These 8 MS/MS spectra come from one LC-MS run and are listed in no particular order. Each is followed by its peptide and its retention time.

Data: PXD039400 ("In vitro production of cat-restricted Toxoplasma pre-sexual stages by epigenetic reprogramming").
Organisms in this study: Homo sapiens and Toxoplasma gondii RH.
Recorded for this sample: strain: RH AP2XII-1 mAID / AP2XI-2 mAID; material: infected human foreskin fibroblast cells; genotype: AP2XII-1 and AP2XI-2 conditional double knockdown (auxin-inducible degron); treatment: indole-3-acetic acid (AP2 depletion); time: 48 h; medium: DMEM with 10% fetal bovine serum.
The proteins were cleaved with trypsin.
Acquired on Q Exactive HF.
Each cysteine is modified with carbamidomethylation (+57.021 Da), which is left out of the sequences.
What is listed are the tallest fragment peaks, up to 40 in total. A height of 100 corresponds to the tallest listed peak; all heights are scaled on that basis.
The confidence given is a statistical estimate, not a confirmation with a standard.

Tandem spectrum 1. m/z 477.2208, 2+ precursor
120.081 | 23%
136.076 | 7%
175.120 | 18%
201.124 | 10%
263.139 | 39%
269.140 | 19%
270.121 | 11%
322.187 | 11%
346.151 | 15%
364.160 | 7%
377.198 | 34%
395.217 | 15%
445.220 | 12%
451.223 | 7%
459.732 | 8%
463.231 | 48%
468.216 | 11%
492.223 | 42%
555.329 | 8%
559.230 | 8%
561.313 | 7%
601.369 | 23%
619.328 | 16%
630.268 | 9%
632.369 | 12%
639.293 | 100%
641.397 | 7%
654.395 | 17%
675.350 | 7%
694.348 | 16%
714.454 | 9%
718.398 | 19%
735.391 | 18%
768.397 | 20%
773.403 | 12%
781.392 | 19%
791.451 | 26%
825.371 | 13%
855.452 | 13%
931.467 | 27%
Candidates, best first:
1) QWFDAMR | 0.99
Fragment matches:
120.081 | 23% immonium F
136.076 | 7% ?
175.120 | 18% y1
201.124 | 10% ?
263.139 | 39% ?
269.140 | 19% ?
270.121 | 11% ?
322.187 | 11% ?
346.151 | 15% ?
364.160 | 7% ?
377.198 | 34% y3
395.217 | 15% ?
445.220 | 12% ?
451.223 | 7% ?
459.732 | 8% ?
463.231 | 48% ?
468.216 | 11% parent-H2O²⁺
492.223 | 42% y4
555.329 | 8% ?
559.230 | 8% b4-H2O
561.313 | 7% ?
601.369 | 23% ?
619.328 | 16% ?
630.268 | 9% b5-H2O
632.369 | 12% ?
639.293 | 100% y5
641.397 | 7% ?
654.395 | 17% ?
675.350 | 7% ?
694.348 | 16% ?
714.454 | 9% ?
718.398 | 19% ?
735.391 | 18% ?
768.397 | 20% ?
773.403 | 12% ?
781.392 | 19% ?
791.451 | 26% ?
825.371 | 13% y6
855.452 | 13% ?
931.467 | 27% ?
RT (min): 97.1

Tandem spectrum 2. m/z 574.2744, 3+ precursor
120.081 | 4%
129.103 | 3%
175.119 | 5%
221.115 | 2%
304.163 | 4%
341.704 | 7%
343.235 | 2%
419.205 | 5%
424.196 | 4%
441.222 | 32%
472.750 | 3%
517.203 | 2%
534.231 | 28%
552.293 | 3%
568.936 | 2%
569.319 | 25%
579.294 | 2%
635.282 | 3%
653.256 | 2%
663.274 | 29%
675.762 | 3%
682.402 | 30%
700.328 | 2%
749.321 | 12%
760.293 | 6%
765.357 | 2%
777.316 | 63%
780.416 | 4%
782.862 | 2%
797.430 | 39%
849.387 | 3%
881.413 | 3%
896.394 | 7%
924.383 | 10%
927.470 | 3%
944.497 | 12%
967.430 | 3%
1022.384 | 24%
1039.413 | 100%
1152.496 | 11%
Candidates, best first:
1) RFDDENFDLKHER | 0.99
Fragment matches:
120.081 | 4% immonium F
129.103 | 3% ?
175.119 | 5% y1
221.115 | 2% y3²⁺
304.163 | 4% y2
341.704 | 7% y5²⁺
343.235 | 2% ?
419.205 | 5% b3
424.196 | 4% y3-NH3
441.222 | 32% y3
472.750 | 3% y7²⁺
517.203 | 2% b4-NH3
534.231 | 28% b4
552.293 | 3% y4-NH3
568.936 | 2% ?
569.319 | 25% y4
579.294 | 2% ?
635.282 | 3% a5
653.256 | 2% ?
663.274 | 29% b5
675.762 | 3% ?
682.402 | 30% y5
700.328 | 2% b11-H2O²⁺
749.321 | 12% a6
760.293 | 6% b6-NH3
765.357 | 2% ?
777.316 | 63% b6
780.416 | 4% ?
782.862 | 2% y12²⁺
797.430 | 39% y6
849.387 | 3% ?
881.413 | 3% ?
896.394 | 7% a7
924.383 | 10% b7
927.470 | 3% y7-NH3
944.497 | 12% y7
967.430 | 3% ?
1022.384 | 24% b8-NH3
1039.413 | 100% b8
1152.496 | 11% b9
RT (min): 53.7

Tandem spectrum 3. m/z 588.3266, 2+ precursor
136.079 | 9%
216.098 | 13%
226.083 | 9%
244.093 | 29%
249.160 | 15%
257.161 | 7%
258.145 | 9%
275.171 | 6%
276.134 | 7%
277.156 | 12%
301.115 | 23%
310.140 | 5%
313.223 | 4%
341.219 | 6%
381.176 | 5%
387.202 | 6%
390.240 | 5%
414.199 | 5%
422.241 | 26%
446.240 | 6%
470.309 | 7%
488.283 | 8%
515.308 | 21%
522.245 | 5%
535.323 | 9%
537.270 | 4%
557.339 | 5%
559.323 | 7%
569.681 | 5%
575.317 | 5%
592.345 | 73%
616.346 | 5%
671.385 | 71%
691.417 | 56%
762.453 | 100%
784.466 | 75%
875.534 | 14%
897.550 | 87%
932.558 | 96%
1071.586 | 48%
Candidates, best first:
1) NEGLAVGLFQK | 0.99
Fragment matches:
136.079 | 9% ?
216.098 | 13% a2
226.083 | 9% b2-H2O
244.093 | 29% b2
249.160 | 15% ?
257.161 | 7% y2-H2O
258.145 | 9% y2-NH3
275.171 | 6% y2
276.134 | 7% int(FQ)
277.156 | 12% ?
301.115 | 23% b3
310.140 | 5% ?
313.223 | 4% ?
341.219 | 6% int(GLAV)
381.176 | 5% ?
387.202 | 6% ?
390.240 | 5% ?
414.199 | 5% b4
422.241 | 26% y3
446.240 | 6% int(GLFQ)
470.309 | 7% ?
488.283 | 8% ?
515.308 | 21% ?
522.245 | 5% ?
535.323 | 9% y4
537.270 | 4% ?
557.339 | 5% ?
559.323 | 7% ?
569.681 | 5% ?
575.317 | 5% y5-NH3
592.345 | 73% y5
616.346 | 5% ?
671.385 | 71% ?
691.417 | 56% y6
762.453 | 100% y7
784.466 | 75% ?
875.534 | 14% y8
897.550 | 87% ?
932.558 | 96% y9
1071.586 | 48% ?
RT (min): 124.5

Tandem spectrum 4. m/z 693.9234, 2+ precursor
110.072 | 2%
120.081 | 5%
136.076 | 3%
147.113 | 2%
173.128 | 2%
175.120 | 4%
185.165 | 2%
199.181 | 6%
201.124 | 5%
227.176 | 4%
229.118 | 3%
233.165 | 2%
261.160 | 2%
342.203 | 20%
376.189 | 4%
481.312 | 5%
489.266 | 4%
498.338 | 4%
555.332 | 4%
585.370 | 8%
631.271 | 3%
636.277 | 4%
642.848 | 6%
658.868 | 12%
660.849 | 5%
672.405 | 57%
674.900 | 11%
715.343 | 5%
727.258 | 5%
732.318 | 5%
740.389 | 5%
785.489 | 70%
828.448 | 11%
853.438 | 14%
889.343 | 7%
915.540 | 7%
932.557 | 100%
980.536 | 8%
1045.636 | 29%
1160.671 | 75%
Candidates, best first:
1) LLDLFLSSPLLR | 0.99
Fragment matches:
110.072 | 2% ?
120.081 | 5% immonium F
136.076 | 3% ?
147.113 | 2% ?
173.128 | 2% int(LS-CO)
175.120 | 4% y1
185.165 | 2% ?
199.181 | 6% a2
201.124 | 5% int(LS)
227.176 | 4% b2
229.118 | 3% int(LD)
233.165 | 2% int(LF-CO)
261.160 | 2% int(LF)
342.203 | 20% b3
376.189 | 4% int(DLF)
481.312 | 5% y4-NH3
489.266 | 4% ?
498.338 | 4% y4
555.332 | 4% ?
585.370 | 8% y5
631.271 | 3% ?
636.277 | 4% ?
642.848 | 6% ?
658.868 | 12% ?
660.849 | 5% ?
672.405 | 57% y6
674.900 | 11% ?
715.343 | 5% ?
727.258 | 5% ?
732.318 | 5% ?
740.389 | 5% ?
785.489 | 70% y7
828.448 | 11% ?
853.438 | 14% ?
889.343 | 7% ?
915.540 | 7% y8-NH3
932.557 | 100% y8
980.536 | 8% ?
1045.636 | 29% y9
1160.671 | 75% y10
RT (min): 312.2

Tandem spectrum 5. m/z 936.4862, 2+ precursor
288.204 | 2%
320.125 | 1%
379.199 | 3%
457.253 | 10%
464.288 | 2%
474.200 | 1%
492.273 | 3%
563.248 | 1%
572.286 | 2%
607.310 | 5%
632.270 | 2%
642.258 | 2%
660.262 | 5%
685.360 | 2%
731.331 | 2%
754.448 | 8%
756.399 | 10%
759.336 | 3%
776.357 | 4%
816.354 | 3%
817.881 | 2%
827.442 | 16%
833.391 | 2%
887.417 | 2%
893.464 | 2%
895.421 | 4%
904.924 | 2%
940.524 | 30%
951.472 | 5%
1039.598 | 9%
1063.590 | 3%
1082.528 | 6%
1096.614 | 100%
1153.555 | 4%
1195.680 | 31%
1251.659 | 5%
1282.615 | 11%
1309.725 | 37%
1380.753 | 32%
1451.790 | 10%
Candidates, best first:
1) FGDTAANVGVLAALDANPR | 0.99
Fragment matches:
288.204 | 2% ?
320.125 | 1% b3
379.199 | 3% ?
457.253 | 10% y4
464.288 | 2% ?
474.200 | 1% b5-H2O
492.273 | 3% ?
563.248 | 1% b6
572.286 | 2% y5
607.310 | 5% ?
632.270 | 2% ?
642.258 | 2% ?
660.262 | 5% b7-NH3
685.360 | 2% y6
731.331 | 2% ?
754.448 | 8% ?
756.399 | 10% y7
759.336 | 3% b8-NH3
776.357 | 4% b8
816.354 | 3% b9-NH3
817.881 | 2% ?
827.442 | 16% y8
833.391 | 2% b9
887.417 | 2% ?
893.464 | 2% ?
895.421 | 4% ?
904.924 | 2% ?
940.524 | 30% y9
951.472 | 5% ?
1039.598 | 9% y10
1063.590 | 3% ?
1082.528 | 6% ?
1096.614 | 100% y11
1153.555 | 4% ?
1195.680 | 31% y12
1251.659 | 5% ?
1282.615 | 11% ?
1309.725 | 37% y13
1380.753 | 32% y14
1451.790 | 10% y15
RT (min): 184.4

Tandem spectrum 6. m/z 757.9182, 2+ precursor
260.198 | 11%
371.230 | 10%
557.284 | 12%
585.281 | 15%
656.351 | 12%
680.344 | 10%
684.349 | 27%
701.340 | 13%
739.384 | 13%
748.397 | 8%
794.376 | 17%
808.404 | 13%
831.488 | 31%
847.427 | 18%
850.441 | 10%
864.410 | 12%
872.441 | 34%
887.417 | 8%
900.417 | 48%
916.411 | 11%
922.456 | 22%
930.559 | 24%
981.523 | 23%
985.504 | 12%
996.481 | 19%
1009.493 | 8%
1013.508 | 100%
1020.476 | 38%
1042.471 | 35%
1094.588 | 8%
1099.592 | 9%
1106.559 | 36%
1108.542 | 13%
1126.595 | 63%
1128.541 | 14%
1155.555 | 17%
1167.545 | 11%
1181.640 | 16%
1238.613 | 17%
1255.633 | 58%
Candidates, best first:
1) YGINHVTDLIEIK | 0.99
Fragment matches:
260.198 | 11% y2
371.230 | 10% y3-H2O
557.284 | 12% a5
585.281 | 15% b5
656.351 | 12% a6
680.344 | 10% ?
684.349 | 27% b6
701.340 | 13% ?
739.384 | 13% ?
748.397 | 8% ?
794.376 | 17% ?
808.404 | 13% ?
831.488 | 31% y7
847.427 | 18% ?
850.441 | 10% ?
864.410 | 12% ?
872.441 | 34% ?
887.417 | 8% ?
900.417 | 48% b8
916.411 | 11% ?
922.456 | 22% ?
930.559 | 24% y8
981.523 | 23% ?
985.504 | 12% ?
996.481 | 19% b9-NH3
1009.493 | 8% ?
1013.508 | 100% b9
1020.476 | 38% ?
1042.471 | 35% ?
1094.588 | 8% ?
1099.592 | 9% ?
1106.559 | 36% ?
1108.542 | 13% ?
1126.595 | 63% b10
1128.541 | 14% ?
1155.555 | 17% ?
1167.545 | 11% ?
1181.640 | 16% y10
1238.613 | 17% b11-NH3
1255.633 | 58% b11
RT (min): 153.4

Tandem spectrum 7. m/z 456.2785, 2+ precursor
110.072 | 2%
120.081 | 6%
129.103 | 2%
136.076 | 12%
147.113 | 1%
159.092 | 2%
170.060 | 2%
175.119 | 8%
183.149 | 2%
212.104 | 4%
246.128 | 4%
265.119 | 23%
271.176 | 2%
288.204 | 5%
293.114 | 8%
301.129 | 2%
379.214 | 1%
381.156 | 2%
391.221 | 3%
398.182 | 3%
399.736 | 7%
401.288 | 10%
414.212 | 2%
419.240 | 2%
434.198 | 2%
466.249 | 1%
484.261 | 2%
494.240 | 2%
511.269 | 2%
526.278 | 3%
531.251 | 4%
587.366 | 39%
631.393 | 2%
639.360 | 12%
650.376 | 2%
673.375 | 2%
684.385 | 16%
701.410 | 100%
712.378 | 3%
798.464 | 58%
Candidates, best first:
1) LPNWLLR | 0.99
Fragment matches:
110.072 | 2% ?
120.081 | 6% ?
129.103 | 2% ?
136.076 | 12% ?
147.113 | 1% ?
159.092 | 2% immonium W
170.060 | 2% ?
175.119 | 8% y1
183.149 | 2% a2
212.104 | 4% int(PN)
246.128 | 4% ?
265.119 | 23% ?
271.176 | 2% y2-NH3
288.204 | 5% y2
293.114 | 8% ?
301.129 | 2% int(NW)
379.214 | 1% ?
381.156 | 2% ?
391.221 | 3% y6-NH3²⁺
398.182 | 3% int(PNW)
399.736 | 7% y6²⁺
401.288 | 10% y3
414.212 | 2% int(NWL)
419.240 | 2% ?
434.198 | 2% ?
466.249 | 1% ?
484.261 | 2% ?
494.240 | 2% b4-NH3
511.269 | 2% b4
526.278 | 3% ?
531.251 | 4% ?
587.366 | 39% y4
631.393 | 2% ?
639.360 | 12% ?
650.376 | 2% ?
673.375 | 2% ?
684.385 | 16% y5-NH3
701.410 | 100% y5
712.378 | 3% ?
798.464 | 58% y6
RT (min): 156.5

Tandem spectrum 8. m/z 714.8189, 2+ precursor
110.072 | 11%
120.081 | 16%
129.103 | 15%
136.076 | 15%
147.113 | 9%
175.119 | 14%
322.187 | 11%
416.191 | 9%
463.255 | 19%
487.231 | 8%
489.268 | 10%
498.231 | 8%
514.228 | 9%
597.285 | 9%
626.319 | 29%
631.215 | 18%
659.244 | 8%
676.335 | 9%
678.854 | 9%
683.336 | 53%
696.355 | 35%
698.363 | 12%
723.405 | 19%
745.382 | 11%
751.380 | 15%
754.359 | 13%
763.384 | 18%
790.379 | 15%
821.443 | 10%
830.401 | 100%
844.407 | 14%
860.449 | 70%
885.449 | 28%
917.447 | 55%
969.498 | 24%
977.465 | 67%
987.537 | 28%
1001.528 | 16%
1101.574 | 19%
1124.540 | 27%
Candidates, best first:
1) GCSFFFGYSAASK | 0.99
Fragment matches:
110.072 | 11% ?
120.081 | 16% immonium F
129.103 | 15% y1-H2O
136.076 | 15% immonium Y
147.113 | 9% y1
175.119 | 14% ?
322.187 | 11% ?
416.191 | 9% ?
463.255 | 19% y5
487.231 | 8% ?
489.268 | 10% ?
498.231 | 8% ?
514.228 | 9% ?
597.285 | 9% y11-H2O²⁺
626.319 | 29% y6
631.215 | 18% ?
659.244 | 8% ?
676.335 | 9% ?
678.854 | 9% ?
683.336 | 53% y7
696.355 | 35% ?
698.363 | 12% ?
723.405 | 19% ?
745.382 | 11% ?
751.380 | 15% ?
754.359 | 13% ?
763.384 | 18% ?
790.379 | 15% ?
821.443 | 10% ?
830.401 | 100% y8
844.407 | 14% ?
860.449 | 70% ?
885.449 | 28% ?
917.447 | 55% ?
969.498 | 24% ?
977.465 | 67% y9
987.537 | 28% ?
1001.528 | 16% ?
1101.574 | 19% ?
1124.540 | 27% y10
RT (min): 140.7